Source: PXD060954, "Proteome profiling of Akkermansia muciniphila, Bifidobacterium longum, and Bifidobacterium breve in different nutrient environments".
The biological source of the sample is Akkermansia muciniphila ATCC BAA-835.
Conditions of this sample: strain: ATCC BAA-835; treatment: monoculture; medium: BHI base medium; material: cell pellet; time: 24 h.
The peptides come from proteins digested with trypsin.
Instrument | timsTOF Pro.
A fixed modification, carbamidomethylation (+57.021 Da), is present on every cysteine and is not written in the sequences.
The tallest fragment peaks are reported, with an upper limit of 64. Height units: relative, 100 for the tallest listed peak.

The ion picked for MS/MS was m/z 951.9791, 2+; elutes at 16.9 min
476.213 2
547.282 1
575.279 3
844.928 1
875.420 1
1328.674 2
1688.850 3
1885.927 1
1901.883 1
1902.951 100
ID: VDFNVPLKDGEITNDAR (prob. 90%)
Modifications: none
Molecular formula: C82H131N23O29
Calculated mass: 1901.9483 Da
Bond coverage: 4 of 16
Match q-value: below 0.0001
Protein: Phosphoglycerate kinase (pgk, B2UKW8)
Location: 20-36
Species: Akkermansia muciniphila
Stretches of unproven order: V1-D2, F3-N4, P6-D9, G10-R17
Marked peaks: y8 at 875.42 | y12 at 1328.67 | y15 at 1688.85 | y15++ at 844.93 | b4 at 476.21 | b5 at 575.28 | a5 at 547.28 | prec at 1902.95